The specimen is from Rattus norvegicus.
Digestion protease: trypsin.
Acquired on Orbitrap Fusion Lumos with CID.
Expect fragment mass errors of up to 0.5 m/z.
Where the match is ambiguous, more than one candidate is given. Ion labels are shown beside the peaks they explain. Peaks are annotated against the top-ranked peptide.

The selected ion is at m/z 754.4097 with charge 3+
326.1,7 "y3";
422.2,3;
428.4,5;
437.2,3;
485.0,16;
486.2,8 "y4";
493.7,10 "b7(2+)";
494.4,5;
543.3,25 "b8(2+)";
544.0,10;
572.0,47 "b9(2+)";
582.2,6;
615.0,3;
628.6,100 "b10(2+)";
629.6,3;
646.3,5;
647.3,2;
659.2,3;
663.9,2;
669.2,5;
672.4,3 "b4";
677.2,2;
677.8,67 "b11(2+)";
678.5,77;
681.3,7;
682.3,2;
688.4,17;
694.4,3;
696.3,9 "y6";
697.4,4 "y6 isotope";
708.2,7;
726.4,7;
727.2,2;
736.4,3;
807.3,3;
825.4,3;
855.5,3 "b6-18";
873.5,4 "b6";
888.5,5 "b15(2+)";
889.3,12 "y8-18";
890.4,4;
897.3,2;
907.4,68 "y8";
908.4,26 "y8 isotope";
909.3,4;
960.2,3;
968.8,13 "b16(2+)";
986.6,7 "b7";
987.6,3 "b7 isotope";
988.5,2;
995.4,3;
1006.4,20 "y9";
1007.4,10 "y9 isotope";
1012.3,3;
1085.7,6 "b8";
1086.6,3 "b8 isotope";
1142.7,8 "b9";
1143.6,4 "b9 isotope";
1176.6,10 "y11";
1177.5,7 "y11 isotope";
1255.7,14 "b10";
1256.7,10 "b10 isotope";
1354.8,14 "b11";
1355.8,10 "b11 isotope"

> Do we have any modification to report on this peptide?
Yes, the peptide has a TMT 6/10/11-plex tag on the N-terminus and carbamidomethylation on C16.

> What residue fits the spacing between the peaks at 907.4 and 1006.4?
The two peaks differ by 99.0; this matches valine (V), residue mass 99.1.

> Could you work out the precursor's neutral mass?
2260.207 Da. Working: subtract the proton mass 1.00728 from the m/z, then multiply by 3.

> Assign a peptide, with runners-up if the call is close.
[TMT6plex]-IVVMNSLVGIVPNPLC[Carbamidomethyl]SGY (prob. 0.99)

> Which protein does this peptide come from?
Dehydrogenase/reductase SDR family member 7-like (LOC120093108, M0R4N4), residues 184 to 202.

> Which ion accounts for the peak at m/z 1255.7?
m/z 1255.7 is due to b10, that is, the first 10 residues (IVVMNSLVGI), charge 1+.